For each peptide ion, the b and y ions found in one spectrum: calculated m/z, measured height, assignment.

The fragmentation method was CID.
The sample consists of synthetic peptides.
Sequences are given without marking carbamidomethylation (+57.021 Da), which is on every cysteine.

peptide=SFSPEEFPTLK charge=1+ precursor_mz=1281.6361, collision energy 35
<pre>
(361.24,2) (y3)
(419.19,1) (b4)
(458.30,100) (y4)
(548.24,1) (b5)
(605.37,57) (y5)
(677.28,6) (b6)
(734.41,25) (y6)
(824.35,11) (b7)
(863.45,3) (y7)
(921.40,1) (b8)
(960.50,44) (y8)
(1022.45,4) (b9)
(1047.54,15) (y9)
(1135.53,7) (b10)
(1194.60,1) (y10)
</pre>

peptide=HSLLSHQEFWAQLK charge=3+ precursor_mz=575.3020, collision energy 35
<pre>
(225.10,17) (b2)
(226.14,3) (b4++)
(230.15,1) (y4++)
(260.20,8) (y2)
(323.19,2) (y5++)
(338.18,22) (b3)
(388.26,12) (y3)
(396.72,4) (y6++)
(402.21,42) (b7++)
(451.27,7) (b4)
(459.29,24) (y4)
(461.25,2) (y7++)
(466.73,46) (b8++)
(525.27,19) (y8++)
(538.30,14) (b5)
(540.27,18) (b9++)
(593.80,10) (y9++)
(633.31,17) (b10++)
(645.37,29) (y5)
(668.83,46) (b11++)
(675.36,28) (b6)
(693.86,9) (y11++)
(732.85,38) (b12++)
(750.40,54) (y12++)
(789.40,15) (b13++)
(792.44,45) (y6)
(793.92,100) (y13++)
(803.42,1) (b7)
(921.48,43) (y7)
(932.46,2) (b8)
(1049.54,16) (y8)
(1079.53,2) (b9)
(1265.61,1) (b10)
(1273.63,1) (y10)
(1336.64,1) (b11)
</pre>

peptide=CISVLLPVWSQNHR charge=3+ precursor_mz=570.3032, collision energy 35
<pre>
(175.12,1) (y1)
(213.61,1) (y3++)
(274.12,5) (b2)
(312.18,1) (y2)
(321.16,1) (y5++)
(361.15,2) (b3)
(414.20,2) (y6++)
(426.22,1) (y3)
(460.22,1) (b4)
(463.73,1) (y7++)
(512.26,5) (y8++)
(554.28,1) (y4)
(568.80,1) (y9++)
(573.31,1) (b5)
(625.34,18) (y10++)
(641.31,2) (y5)
(674.88,8) (y11++)
(686.39,1) (b6)
(718.39,100) (y12++)
(774.94,1) (y13++)
(783.44,1) (b7)
(827.39,3) (y6)
(882.51,1) (b8)
(926.46,1) (y7)
(1023.51,3) (y8)
(1068.59,1) (b9)
(1136.60,1) (y9)
(1249.68,1) (y10)
(1348.75,1) (y11)
</pre>

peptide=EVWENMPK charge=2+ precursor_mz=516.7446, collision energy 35
<pre>
(147.11,1) (y1)
(229.12,13) (b2)
(244.17,59) (y2)
(245.13,4) (y4++)
(375.21,37) (y3)
(402.69,100) (y6++)
(415.20,3) (b3)
(452.22,2) (y7++)
(489.25,59) (y4)
(544.24,3) (b4)
(618.29,53) (y5)
(658.28,1) (b5)
(789.32,6) (b6)
(804.37,63) (y6)
(886.38,1) (b7)
(903.44,1) (y7)
</pre>

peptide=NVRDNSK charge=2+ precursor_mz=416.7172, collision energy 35
<pre>
(147.11,12) (y1)
(214.12,7) (b2)
(232.11,1) (y4++)
(234.14,11) (y2)
(243.13,1) (b4++)
(300.15,1) (b5++)
(310.16,2) (y5++)
(343.66,3) (b6++)
(348.19,66) (y3)
(359.70,14) (y6++)
(370.22,15) (b3)
(463.21,8) (y4)
(485.25,100) (b4)
(599.29,28) (b5)
(619.32,25) (y5)
(686.32,49) (b6)
(718.38,2) (y6)
</pre>

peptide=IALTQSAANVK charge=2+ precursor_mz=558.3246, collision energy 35
<pre>
(185.13,24) (b2)
(246.18,8) (y2)
(295.17,1) (y6++)
(298.21,19) (b3)
(359.20,6) (y7++)
(360.22,21) (y3)
(399.26,22) (b4)
(409.72,6) (y8++)
(431.26,29) (y4)
(466.26,86) (y9++)
(501.78,7) (y10++)
(502.30,27) (y5)
(527.32,27) (b5)
(589.33,72) (y6)
(614.35,6) (b6)
(685.39,9) (b7)
(717.39,69) (y7)
(756.43,10) (b8)
(818.44,100) (y8)
(870.47,9) (b9)
(931.52,63) (y9)
(969.54,14) (b10)
(1002.56,10) (y10)
</pre>

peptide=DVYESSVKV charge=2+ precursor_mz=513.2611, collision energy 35
<pre>
(215.10,31) (b2)
(246.18,13) (y2)
(260.16,1) (y5++)
(345.25,3) (y3)
(378.17,9) (b3)
(406.21,22) (y7++)
(432.28,6) (y4)
(454.72,82) (b8++)
(455.75,2) (y8++)
(507.21,1) (b4)
(519.31,9) (y5)
(594.24,5) (b5)
(648.36,20) (y6)
(681.27,2) (b6)
(780.34,34) (b7)
(811.42,100) (y7)
(908.44,27) (b8)
(910.49,1) (y8)
</pre>

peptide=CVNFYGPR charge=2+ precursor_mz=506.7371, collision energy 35
<pre>
(175.12,1) (y1)
(260.11,22) (b2)
(272.17,5) (y2)
(320.17,1) (y5++)
(329.19,30) (y3)
(374.15,12) (b3)
(377.19,1) (y6++)
(426.72,1) (y7++)
(492.26,29) (y4)
(521.22,9) (b4)
(639.32,21) (y5)
(684.28,8) (b5)
(741.30,2) (b6)
(753.37,100) (y6)
(838.36,1) (b7)
(852.44,2) (y7)
</pre>

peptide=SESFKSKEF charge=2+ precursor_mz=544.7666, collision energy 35
<pre>
(166.09,7) (y1)
(217.08,31) (b2)
(295.13,4) (y2)
(304.11,10) (b3)
(319.68,2) (y5++)
(393.21,3) (y6++)
(397.71,3) (b7++)
(423.22,7) (y3)
(436.73,100) (y7++)
(451.18,4) (b4)
(462.23,78) (b8++)
(501.25,8) (y8++)
(510.26,26) (y4)
(579.28,7) (b5)
(638.35,26) (y5)
(666.31,9) (b6)
(785.42,19) (y6)
(794.40,30) (b7)
(872.45,56) (y7)
(923.45,10) (b8)
(1001.49,1) (y8)
</pre>

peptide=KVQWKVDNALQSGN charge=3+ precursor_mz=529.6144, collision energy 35
<pre>
(190.08,2) (y2)
(228.17,1) (b2)
(271.66,1) (b4++)
(277.11,9) (y3)
(356.23,2) (b3)
(385.24,1) (b6++)
(405.17,5) (y4)
(442.75,1) (b7++)
(518.26,16) (y5)
(535.29,1) (b9++)
(542.31,2) (b4)
(589.29,1) (y6)
(591.84,18) (b10++)
(616.31,1) (y11++)
(655.86,70) (b11++)
(670.40,1) (b5)
(680.34,1) (y12++)
(699.38,27) (b12++)
(703.34,1) (y7)
(727.89,100) (b13++)
(769.47,1) (b6)
(818.36,1) (y8)
</pre>

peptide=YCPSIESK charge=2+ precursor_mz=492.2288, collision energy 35
<pre>
(147.11,1) (y1)
(234.14,2) (y2)
(282.16,1) (y5++)
(324.10,47) (b2)
(330.68,1) (y6++)
(363.19,1) (y3)
(410.70,2) (y7++)
(421.15,1) (b3)
(476.27,1) (y4)
(508.19,1) (b4)
(563.30,1) (y5)
(621.27,1) (b5)
(660.36,100) (y6)
(750.31,2) (b6)
(820.39,1) (y7)
(837.34,1) (b7)
</pre>

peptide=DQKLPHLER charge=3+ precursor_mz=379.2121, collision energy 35
<pre>
(175.12,5) (y1)
(209.13,5) (y3++)
(243.14,1) (b4++)
(244.09,24) (b2)
(277.66,31) (y4++)
(291.67,1) (b5++)
(304.16,10) (y2)
(326.18,45) (y5++)
(360.20,22) (b6++)
(372.19,4) (b3)
(382.72,7) (y6++)
(417.25,41) (y3)
(446.77,100) (y7++)
(481.26,1) (b8++)
(485.27,7) (b4)
(510.80,3) (y8++)
(554.30,8) (y4)
(582.32,3) (b5)
(651.36,22) (y5)
(719.38,1) (b6)
(764.44,2) (y6)
(892.54,1) (y7)
</pre>

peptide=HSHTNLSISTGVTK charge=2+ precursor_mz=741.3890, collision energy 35
<pre>
(225.10,20) (b2)
(248.16,7) (y2)
(347.23,1) (y3)
(353.21,1) (y7++)
(362.16,2) (b3)
(404.25,9) (y4)
(463.20,3) (b4)
(505.30,11) (y5)
(510.29,1) (y10++)
(539.77,1) (b10++)
(568.28,6) (b11++)
(577.25,8) (b5)
(592.33,40) (y6)
(617.81,6) (b12++)
(629.34,95) (y12++)
(668.34,15) (b13++)
(672.86,53) (y13++)
(690.33,20) (b6)
(705.41,21) (y7)
(777.36,6) (b7)
(792.45,41) (y8)
(890.45,17) (b8)
(905.53,15) (y9)
(977.48,6) (b9)
(1019.57,35) (y10)
(1078.53,4) (b10)
(1120.62,66) (y11)
(1135.55,8) (b11)
(1234.62,30) (b12)
(1257.68,100) (y12)
(1335.67,4) (b13)
(1344.71,8) (y13)
</pre>

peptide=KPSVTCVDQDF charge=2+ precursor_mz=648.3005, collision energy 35
<pre>
(226.15,5) (b2)
(257.16,1) (b5++)
(281.11,13) (y2)
(313.19,1) (b3)
(337.17,1) (b6++)
(386.70,1) (b7++)
(409.17,7) (y3)
(412.26,20) (b4)
(444.22,4) (b8++)
(508.25,8) (b9++)
(513.30,14) (b5)
(524.20,18) (y4)
(565.76,100) (b10++)
(623.27,5) (y5)
(673.33,12) (b6)
(772.40,58) (b7)
(783.30,9) (y6)
(884.35,16) (y7)
(887.43,34) (b8)
(983.41,1) (y8)
(1015.49,39) (b9)
(1070.45,3) (y9)
(1130.51,14) (b10)
(1167.50,1) (y10)
</pre>